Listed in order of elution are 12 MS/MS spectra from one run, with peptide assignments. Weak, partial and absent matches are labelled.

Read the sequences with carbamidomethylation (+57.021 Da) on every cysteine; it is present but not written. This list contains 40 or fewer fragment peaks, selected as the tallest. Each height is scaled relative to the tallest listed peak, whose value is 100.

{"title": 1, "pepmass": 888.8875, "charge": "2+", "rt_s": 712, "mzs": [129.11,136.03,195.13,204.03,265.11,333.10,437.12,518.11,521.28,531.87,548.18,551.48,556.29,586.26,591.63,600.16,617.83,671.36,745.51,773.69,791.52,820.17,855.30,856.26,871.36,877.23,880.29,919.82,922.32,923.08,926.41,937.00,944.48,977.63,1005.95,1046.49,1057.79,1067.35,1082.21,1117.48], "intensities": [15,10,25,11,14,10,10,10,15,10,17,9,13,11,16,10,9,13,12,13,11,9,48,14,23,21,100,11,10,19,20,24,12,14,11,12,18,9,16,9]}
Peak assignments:
333.10 → y3 +GEK
548.18 → y5 +SQ
855.30 → y8 +SGY
926.41 → y9 +A
195.13 → b2 +HG
437.12 → b6
922.32 → b10
129.11 → y1-18
880.29 → prec-18^2
136.03 → imm Y
856.26 → y8 13C
Likeliest peptide: HGGGAGNNWASGYSQGEK [firm, 99%]

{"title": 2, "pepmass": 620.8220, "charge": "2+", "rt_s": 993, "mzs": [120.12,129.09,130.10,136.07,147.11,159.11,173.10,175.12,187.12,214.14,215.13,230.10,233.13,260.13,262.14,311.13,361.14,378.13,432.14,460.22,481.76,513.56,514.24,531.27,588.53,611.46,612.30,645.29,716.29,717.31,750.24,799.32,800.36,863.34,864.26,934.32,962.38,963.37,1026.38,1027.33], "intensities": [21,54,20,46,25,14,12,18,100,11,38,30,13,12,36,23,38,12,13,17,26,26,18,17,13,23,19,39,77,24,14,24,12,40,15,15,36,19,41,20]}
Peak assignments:
175.12 → y1 +R
262.14 → y2 +S
361.14 → y3 +V
460.22 → y4 +V
531.27 → y5 +A
645.29 → y6 +N
716.29 → y7 +A
863.34 → y8 +M[+15.9949]
432.14 → y8^2
1026.38 → y9 +Y
215.13 → b2 +TL
378.13 → b3 +Y
514.24 → y5-17
962.38 → b9-17
187.12 → a2
136.07 → imm Y
717.31 → y7 13C
864.26 → y8 13C
963.37 → b9-17 13C
1027.33 → y9 13C
Likeliest peptide: TLYM[+15.9949]ANAVVSR [firm, 99%]

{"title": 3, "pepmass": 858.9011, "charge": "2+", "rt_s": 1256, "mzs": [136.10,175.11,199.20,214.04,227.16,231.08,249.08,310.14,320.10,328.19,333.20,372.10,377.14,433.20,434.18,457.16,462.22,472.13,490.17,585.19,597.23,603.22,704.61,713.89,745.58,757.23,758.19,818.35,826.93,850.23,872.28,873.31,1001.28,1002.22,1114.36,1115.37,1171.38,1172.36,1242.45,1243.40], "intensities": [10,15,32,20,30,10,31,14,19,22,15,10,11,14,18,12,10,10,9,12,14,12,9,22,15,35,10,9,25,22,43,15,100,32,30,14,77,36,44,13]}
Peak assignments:
175.11 → y1 +R
333.20 → y3 +SA
434.18 → y4 +T
597.23 → y5 +Y
757.23 → y6 +C
872.28 → y7 +D
1001.28 → y8 +E
1114.36 → y9 +I
1171.38 → y10 +G
1242.45 → y11 +A
227.16 → b2 +LL
328.19 → b3 +T
603.22 → b6 +M[+15.9949]AG
310.14 → b3-18
457.16 → b4-18
585.19 → b6-18
199.20 → a2
136.10 → imm Y
758.19 → y6 13C
873.31 → y7 13C
1002.22 → y8 13C
1115.37 → y9 13C
1172.36 → y10 13C
1243.40 → y11 13C
Likeliest peptide: LLTM[+15.9949]AGIEDCYTSAR [firm, 99%]

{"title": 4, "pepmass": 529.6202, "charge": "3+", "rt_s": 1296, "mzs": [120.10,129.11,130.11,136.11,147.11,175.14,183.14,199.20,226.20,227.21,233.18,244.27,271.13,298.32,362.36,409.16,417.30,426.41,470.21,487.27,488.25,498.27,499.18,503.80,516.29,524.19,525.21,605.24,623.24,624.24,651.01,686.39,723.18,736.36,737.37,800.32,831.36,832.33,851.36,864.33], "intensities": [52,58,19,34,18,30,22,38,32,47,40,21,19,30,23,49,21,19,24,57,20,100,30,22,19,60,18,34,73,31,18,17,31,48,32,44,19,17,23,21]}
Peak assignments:
175.14 → y1 +R
409.16 → y3 +YA
524.19 → y4 +D
623.24 → y5 +V
736.36 → y6 +L
864.33 → y7 +Q
498.27 → b4
298.32 → b5^2 +P
362.36 → b6^2 +Q
851.36 → b7 +Q
426.41 → b7^2
271.13 → b2-17
417.30 → b7-18^2
470.21 → a4
136.11 → imm Y
499.18 → b4 13C
525.21 → y4 13C
624.24 → y5 13C
Likeliest peptide: MRPLPQQLVDYAR [firm, 99%]

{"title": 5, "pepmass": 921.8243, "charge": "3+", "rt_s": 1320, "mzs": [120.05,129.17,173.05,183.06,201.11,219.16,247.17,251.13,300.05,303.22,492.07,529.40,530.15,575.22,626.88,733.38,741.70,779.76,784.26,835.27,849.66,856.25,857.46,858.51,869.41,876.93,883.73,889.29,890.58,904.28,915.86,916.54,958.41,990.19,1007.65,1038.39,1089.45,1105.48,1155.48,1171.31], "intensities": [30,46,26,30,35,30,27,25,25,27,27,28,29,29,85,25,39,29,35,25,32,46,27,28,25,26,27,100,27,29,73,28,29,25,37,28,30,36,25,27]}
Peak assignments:
303.22 → y2 +QR
201.11 → y3^2 +P
1038.39 → y9
904.28 → y16^2
1105.48 → y20^2
779.76 → y21^3 +K
915.86 → prec-18^3
Likeliest peptide: ESPIKQDGTLSVEILDSPTPQKPQR [tentative, 60%]

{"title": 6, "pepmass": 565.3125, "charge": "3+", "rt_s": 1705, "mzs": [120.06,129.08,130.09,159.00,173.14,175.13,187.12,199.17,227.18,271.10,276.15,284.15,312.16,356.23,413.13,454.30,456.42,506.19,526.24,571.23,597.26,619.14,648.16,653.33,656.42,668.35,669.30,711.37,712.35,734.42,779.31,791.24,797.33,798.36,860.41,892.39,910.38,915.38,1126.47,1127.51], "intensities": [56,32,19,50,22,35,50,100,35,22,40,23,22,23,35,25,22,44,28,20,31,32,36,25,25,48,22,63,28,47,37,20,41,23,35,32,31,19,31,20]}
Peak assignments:
175.13 → y1 +R
312.16 → y2 +H
413.13 → y3 +T
526.24 → y4 +L
597.26 → y5 +A
668.35 → y6 +A
797.33 → y7 +E
910.38 → y8 +L
1126.47 → y10 +SE
656.42 → y12^2 +NA
734.42 → y14^2 +GV
791.24 → y15^2 +L
227.18 → b2 +LL
284.15 → b3 +G
199.17 → a2
669.30 → y6 13C
798.36 → y7 13C
1127.51 → y10 13C
Likeliest peptide: LLGVNASELEAALTHR [firm, 99%]

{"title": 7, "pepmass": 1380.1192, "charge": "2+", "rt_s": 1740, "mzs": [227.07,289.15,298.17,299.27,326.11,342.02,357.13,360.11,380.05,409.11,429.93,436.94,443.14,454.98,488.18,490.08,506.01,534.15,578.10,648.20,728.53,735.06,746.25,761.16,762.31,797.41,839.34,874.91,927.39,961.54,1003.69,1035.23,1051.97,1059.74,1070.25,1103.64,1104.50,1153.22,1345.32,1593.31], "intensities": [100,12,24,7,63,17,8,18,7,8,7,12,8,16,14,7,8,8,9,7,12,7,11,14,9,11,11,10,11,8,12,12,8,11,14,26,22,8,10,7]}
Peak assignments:
289.15 → y2 +NR
360.11 → y3 +A
488.18 → y4 +Q
761.16 → y6 +CI
1103.64 → y18^2
1153.22 → y19^2 +V
326.11 → b3 +EVP
342.02 → y3-18
298.17 → a3
Likeliest peptide: EVPEVPEDTYEQYFNSACIQANR [good, 90%]

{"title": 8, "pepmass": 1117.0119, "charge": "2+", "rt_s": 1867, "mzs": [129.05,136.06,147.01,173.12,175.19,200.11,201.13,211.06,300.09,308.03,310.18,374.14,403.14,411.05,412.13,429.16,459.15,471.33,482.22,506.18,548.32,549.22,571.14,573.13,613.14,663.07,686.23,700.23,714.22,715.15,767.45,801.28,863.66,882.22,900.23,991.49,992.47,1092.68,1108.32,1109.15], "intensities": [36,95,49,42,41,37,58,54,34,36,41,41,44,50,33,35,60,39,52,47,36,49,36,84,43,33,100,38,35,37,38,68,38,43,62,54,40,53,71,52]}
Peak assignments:
147.01 → y1 +K
310.18 → y2 +Y
411.05 → y3 +T
482.22 → y4 +A
767.45 → y7 +GEV
882.22 → y8 +D
201.13 → b2 +LS
129.05 → y1-18
403.14 → b4-18
700.23 → b7-18
173.12 → a2
1108.32 → prec-18^2
136.06 → imm Y
Likeliest peptide: LSYGSPLYCYFDGEVATYK [good, 90%]

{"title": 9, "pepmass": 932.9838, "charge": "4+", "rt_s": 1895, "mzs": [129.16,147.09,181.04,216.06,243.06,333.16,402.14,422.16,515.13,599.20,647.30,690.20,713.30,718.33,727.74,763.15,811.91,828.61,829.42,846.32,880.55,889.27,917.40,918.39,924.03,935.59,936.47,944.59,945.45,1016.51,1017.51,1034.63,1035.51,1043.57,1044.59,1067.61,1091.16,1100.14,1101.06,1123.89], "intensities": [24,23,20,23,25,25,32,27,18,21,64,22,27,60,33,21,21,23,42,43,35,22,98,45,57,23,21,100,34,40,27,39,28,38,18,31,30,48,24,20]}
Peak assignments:
147.09 → y1 +K
333.16 → y3 +SV
647.30 → y7
718.33 → y8 +A
846.32 → y9 +Q
917.40 → y10 +A
1016.51 → y11 +V
599.20 → b6
880.55 → b16^2
944.59 → b17^2 +Q
1100.14 → b20^2 +PTI
829.42 → y9-17
935.59 → b17-18^2
918.39 → y10 13C
1017.51 → y11 13C
Likeliest peptide: APSQSQPMQVLHINLDQPTISQADLVAQAGGSLSVK [good, 90%]

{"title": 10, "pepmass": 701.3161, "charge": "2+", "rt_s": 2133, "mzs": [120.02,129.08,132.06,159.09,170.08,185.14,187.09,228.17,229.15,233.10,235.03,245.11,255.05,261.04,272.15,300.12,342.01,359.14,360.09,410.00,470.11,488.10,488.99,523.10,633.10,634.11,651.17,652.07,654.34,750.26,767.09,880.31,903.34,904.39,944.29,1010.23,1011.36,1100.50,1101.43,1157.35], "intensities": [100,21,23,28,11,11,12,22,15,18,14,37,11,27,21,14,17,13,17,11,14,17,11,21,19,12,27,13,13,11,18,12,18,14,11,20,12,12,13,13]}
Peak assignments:
132.06 → y1 +L
245.11 → y2 +L
261.04 → b2 +EM
360.09 → b3 +V
488.10 → b4 +Q
651.17 → b5 +Y
1010.23 → b8 +DED
1157.35 → b9 +F
342.01 → b3-18
470.11 → b4-18
233.10 → a2
120.02 → imm F
652.07 → b5 13C
1011.36 → b8 13C
Likeliest peptide: EMVQYDEDFLL [firm, 99%]

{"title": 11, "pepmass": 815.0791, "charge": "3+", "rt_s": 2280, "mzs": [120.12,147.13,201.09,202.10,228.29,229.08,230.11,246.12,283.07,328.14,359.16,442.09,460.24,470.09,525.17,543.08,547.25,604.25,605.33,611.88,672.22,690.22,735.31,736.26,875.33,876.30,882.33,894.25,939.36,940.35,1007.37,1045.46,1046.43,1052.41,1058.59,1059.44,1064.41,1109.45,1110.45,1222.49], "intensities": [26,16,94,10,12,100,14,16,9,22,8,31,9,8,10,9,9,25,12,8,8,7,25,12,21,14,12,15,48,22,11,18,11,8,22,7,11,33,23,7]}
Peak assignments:
147.13 → y1 +K
246.12 → y2 +V
359.16 → y3 +I
460.24 → y4 +T
547.25 → y5 +S
604.25 → y6 +G
735.31 → y7 +M
882.33 → y8 +M[+15.9949]
442.09 → y8^2
939.36 → y9 +G
470.09 → y9^2
1052.41 → y10 +L
1109.45 → y11 +G
1222.49 → y12 +L
611.88 → y12^2
1058.59 → y20^2
229.08 → b2 +DI
328.14 → b3 +V
201.09 → a2
120.12 → imm F
605.33 → y6 13C
736.26 → y7 13C
940.35 → y9 13C
1110.45 → y11 13C
Likeliest peptide: DIVPSEQTFGFLGLGM[+15.9949]MGSTIVK [good, 95%]; DIVPSEQTFGFLGLGMM[+15.9949]GSTIVK [speculative, 5%]
The peaks do not settle the modification site.

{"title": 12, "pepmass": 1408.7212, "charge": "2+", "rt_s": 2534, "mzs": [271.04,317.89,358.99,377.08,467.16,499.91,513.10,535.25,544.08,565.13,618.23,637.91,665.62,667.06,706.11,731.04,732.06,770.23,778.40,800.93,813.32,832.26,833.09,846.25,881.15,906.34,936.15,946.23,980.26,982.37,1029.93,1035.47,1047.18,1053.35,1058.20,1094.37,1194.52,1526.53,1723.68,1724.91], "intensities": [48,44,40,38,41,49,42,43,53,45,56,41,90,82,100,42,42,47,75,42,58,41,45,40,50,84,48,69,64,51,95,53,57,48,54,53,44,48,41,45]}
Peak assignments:
1723.68 → y16
1047.18 → y20^2
980.26 → b9
778.40 → b7-17
906.34 → b8-17
Likeliest peptide: IFNMMSAQGIPTPVVALMDLESINPK [tentative, 60%]

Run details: Organisms in this study: Drosophila melanogaster and Homo sapiens. The study identifies INTS13 germline variants in families with an oral-facial-digital ciliopathy and tests how they affect Integrator complex assembly. These runs are affinity pull-downs from nuclear extracts of S2 cells expressing tagged wild-type INTS13, the two patient-derived INTS13 variants, or INTS15, compared with control pull-downs, to identify co-purifying Integrator subunits. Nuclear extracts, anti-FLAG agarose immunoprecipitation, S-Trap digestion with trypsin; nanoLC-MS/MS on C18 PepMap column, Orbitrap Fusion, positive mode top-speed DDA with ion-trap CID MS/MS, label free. Recorded for this sample: strain: S2. The peptides come from proteins digested with trypsin. Instrument | Orbitrap Fusion. Fragment tolerance: 0.5 m/z.